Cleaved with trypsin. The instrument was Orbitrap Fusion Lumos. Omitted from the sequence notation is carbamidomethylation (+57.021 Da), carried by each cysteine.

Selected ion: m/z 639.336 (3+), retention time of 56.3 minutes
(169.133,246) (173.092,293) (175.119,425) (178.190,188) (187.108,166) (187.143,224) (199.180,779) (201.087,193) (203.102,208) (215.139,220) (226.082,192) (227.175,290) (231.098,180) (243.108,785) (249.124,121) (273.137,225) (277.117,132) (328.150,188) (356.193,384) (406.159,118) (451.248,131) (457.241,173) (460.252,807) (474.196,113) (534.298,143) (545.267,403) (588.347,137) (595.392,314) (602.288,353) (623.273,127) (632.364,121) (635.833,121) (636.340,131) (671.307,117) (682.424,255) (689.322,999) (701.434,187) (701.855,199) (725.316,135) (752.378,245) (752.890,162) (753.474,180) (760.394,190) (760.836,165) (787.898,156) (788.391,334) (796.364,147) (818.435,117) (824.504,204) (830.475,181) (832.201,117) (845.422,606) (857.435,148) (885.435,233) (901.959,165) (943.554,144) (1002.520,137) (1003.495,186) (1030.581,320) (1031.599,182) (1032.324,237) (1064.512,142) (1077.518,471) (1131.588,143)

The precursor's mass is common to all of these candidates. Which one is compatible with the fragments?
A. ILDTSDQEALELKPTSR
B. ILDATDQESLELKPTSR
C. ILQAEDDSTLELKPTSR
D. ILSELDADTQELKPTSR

B fits best.

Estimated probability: 0.99
Fragment annotation:
- y4, 460.252
- a2, 199.180
- y15²⁺, 845.422
- y1, 175.119
- y9, 1030.581
- b2, 227.175
- y13²⁺, 752.378
- y12²⁺, 701.855
- y6, 701.434
- y7, 830.475
- y16²⁺, 901.959
- y14²⁺, 787.898
- y8, 943.554
- y5, 588.347
- y11-NH3²⁺+i, 636.340
- y11-NH3²⁺, 635.833